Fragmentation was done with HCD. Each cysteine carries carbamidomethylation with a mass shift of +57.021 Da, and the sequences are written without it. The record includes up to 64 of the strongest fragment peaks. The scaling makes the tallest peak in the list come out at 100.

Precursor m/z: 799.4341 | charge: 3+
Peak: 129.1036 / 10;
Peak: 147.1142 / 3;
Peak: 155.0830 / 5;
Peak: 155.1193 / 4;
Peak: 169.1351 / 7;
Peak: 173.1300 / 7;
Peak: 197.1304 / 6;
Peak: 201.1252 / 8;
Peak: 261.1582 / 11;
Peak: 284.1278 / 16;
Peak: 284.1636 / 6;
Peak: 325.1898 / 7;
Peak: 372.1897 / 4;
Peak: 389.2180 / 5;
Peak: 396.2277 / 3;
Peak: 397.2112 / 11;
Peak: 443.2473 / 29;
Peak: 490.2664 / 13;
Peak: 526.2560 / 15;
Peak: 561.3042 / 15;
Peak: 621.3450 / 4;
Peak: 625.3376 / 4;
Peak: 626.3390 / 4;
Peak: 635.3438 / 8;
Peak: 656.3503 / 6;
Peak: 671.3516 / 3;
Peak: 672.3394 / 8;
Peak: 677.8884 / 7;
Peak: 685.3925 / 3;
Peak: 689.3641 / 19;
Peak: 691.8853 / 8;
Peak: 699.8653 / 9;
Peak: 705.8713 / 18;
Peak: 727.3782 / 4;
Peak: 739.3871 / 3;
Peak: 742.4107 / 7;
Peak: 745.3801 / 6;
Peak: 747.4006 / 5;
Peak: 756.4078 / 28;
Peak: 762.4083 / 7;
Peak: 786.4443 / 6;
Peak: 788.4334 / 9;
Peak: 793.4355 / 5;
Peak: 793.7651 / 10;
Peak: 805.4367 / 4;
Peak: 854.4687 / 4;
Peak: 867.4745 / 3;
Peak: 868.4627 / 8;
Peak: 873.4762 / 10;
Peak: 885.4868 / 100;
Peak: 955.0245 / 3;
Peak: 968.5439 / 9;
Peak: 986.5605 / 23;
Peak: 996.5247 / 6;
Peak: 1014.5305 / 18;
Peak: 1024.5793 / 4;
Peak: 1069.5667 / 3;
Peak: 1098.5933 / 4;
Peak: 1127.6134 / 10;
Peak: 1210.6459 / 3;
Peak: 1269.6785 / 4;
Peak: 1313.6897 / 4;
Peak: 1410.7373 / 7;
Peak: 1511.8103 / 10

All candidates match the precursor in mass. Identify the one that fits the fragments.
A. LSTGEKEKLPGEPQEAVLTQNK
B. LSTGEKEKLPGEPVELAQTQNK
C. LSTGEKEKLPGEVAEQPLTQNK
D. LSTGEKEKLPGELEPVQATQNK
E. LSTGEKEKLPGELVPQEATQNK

D

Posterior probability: 99%
Annotated peaks: y1-H2O = 129.1036 | y1 = 147.1142 | int PG = 155.0830 | int PV-CO = 169.1351 | a2 = 173.1300 | int PV = 197.1304 | b2 = 201.1252 | y2 = 261.1582 | int PGE = 284.1278 | b3-H2O = 284.1636 | int PVQ = 325.1898 | y3-NH3 = 372.1897 | y3 = 389.2180 | int PVQA = 396.2277 | int LPGE = 397.2112 | y8^2 = 443.2473 | y4 = 490.2664 | int PGELE = 526.2560 | y5 = 561.3042 | int PVQATQ = 625.3376 | b12-H2O^2 = 626.3390 | b12^2 = 635.3438 | y6-H2O = 671.3516 | y6-NH3 = 672.3394 | y6 = 689.3641 | b13^2 = 691.8853 | y13^2 = 705.8713 | b7 = 745.3801 | b14-H2O^2 = 747.4006 | b14^2 = 756.4078 | y14^2 = 762.4083 | y7 = 788.4334 | precursor-H2O^3 = 793.4355 | precursor-NH3^3 = 793.7651 | b16^2 = 854.4687 | y8-H2O = 867.4745 | y8-NH3 = 868.4627 | b8 = 873.4762 | y8 = 885.4868 | y17^2 = 955.0245 | b9-H2O = 968.5439 | b9 = 986.5605 | y9-H2O = 996.5247 | y9 = 1014.5305 | y20^2 = 1098.5933 | y10 = 1127.6134 | b12 = 1269.6785 | y12 = 1313.6897 | y13 = 1410.7373 | b14 = 1511.8103